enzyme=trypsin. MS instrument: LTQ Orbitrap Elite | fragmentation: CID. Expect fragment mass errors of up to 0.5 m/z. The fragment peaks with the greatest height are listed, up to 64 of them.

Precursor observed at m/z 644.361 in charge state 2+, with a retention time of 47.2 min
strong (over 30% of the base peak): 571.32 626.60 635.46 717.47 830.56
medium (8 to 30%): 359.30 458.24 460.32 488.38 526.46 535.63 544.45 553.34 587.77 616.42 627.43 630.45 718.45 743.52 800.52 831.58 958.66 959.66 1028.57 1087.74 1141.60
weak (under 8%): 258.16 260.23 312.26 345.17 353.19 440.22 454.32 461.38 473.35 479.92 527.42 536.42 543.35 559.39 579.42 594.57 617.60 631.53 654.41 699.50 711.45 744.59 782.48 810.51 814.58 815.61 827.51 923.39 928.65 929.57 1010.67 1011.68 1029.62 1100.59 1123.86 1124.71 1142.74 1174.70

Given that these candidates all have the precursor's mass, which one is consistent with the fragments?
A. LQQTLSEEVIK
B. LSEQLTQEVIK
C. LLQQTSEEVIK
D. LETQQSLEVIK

B fits best. b and y ions matched to peaks: 11 for A, 18 for B, 11 for C and 10 for D.

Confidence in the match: 99%
Identified fragments: y2 (260.23), b3-18 (312.26), y3 (359.30), b4-18 (440.22), b4 (458.24), y8(2+) (479.92), y4 (488.38), a5 (543.35), y9(2+) (544.45), b5-18 (553.34), b5 (571.32), y10(2+) (587.77), y5 (616.42), y5 13C (617.60), p-18(2+) (635.46), b6-18 (654.41), y6-18 (699.50), y6 (717.47), y6 13C (718.45), b7-18 (782.48), b7 (800.52), y7 (830.56), y7 13C (831.58), b8 (929.57), y8 (958.66), y8 13C (959.66), b9-18 (1010.67), b9 (1028.57), b9 13C (1029.62), y9 (1087.74), b10 (1141.60), b10 13C (1142.74), y10 (1174.70)